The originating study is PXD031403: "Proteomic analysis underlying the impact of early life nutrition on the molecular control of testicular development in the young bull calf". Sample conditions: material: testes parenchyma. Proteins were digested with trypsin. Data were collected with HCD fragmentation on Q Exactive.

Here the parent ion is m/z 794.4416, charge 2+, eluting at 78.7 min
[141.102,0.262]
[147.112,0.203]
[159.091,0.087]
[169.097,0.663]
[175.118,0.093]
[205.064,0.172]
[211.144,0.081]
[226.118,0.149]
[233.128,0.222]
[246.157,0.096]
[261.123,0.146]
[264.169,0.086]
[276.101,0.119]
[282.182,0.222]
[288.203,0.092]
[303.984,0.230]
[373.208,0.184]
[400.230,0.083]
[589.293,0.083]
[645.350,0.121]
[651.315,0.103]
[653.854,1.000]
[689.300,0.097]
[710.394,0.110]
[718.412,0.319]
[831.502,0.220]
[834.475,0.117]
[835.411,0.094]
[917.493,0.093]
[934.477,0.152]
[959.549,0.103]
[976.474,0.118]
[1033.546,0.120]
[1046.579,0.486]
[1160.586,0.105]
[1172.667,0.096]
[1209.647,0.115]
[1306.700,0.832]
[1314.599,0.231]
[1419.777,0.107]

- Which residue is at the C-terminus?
  K (lysine).

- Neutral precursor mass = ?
  1586.869 Da, which is the difference m/z − 1.00728 multiplied by 2.

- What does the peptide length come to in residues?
  Number of residues: 15.

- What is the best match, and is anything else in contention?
  APLPYSQISGLNSLK [99%]

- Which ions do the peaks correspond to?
  141.10 a2, 147.11 y1, 169.10 b2, 211.14 internal-PL, 233.13 internal-PY-CO, 261.12 internal-PY, 264.17 b3-H2O, 282.18 b3, 645.35 y12-NH3++, 653.85 y12++, 710.39 y13++, 718.41 y7, 831.50 y8, 959.55 y9, 1046.58 y10, 1209.65 y11, 1306.70 y12, 1419.78 y13

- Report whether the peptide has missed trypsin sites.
  None were missed.

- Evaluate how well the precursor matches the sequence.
  Theoretical m/z = 794.4407, thus error = +1.2 ppm.

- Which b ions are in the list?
  b2 and b3.

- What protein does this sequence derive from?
  GPI-anchor transamidase component PIGS (PIGS, Q3SZL5), residues 44 to 58.